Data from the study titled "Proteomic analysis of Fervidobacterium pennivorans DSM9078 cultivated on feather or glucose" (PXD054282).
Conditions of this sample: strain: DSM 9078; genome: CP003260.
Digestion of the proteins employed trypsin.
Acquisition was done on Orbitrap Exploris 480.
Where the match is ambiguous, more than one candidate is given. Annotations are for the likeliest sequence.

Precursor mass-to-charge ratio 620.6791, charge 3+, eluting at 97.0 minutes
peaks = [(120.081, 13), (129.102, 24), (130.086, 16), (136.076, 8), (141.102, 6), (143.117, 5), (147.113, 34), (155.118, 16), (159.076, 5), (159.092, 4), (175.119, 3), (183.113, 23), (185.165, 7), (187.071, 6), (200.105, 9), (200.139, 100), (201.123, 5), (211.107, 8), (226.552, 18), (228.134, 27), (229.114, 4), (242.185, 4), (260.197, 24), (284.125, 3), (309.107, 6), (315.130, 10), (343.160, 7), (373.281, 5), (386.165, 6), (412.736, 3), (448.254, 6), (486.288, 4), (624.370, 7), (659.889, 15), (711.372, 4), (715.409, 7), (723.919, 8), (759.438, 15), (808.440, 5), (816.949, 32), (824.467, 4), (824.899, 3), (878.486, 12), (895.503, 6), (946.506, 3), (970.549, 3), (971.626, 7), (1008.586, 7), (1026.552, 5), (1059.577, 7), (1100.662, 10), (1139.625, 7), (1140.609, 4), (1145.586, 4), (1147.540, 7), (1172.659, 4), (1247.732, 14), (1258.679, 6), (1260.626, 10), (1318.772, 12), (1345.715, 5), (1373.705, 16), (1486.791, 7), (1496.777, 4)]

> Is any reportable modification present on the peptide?
No, none.

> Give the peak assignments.
120.081 immonium F, 129.102 y1-H2O, 130.086 y1-NH3, 147.113 y1, 159.076 int(DA-CO), 183.113 int(SL-H2O), 187.071 int(DA), 200.139 a2, 201.123 int(SL), 211.107 b2-NH3, 228.134 b2, 242.185 y2-H2O, 260.197 y2, 315.130 int(DAQ), 343.160 b3, 373.281 y3, 386.165 int(DAQA), 624.370 y10²⁺, 659.889 y11²⁺, 715.409 y12-NH3²⁺, 723.919 y12²⁺, 759.438 y13²⁺, 808.440 y14-NH3²⁺, 816.949 y14²⁺, 971.626 y8, 1100.662 y9, 1247.732 y10, 1318.772 y11

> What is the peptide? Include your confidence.
NLDAQAFESLRELIIK, confident

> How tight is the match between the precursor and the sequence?
Against the calculated m/z of 620.6790, the error is +0.1 ppm.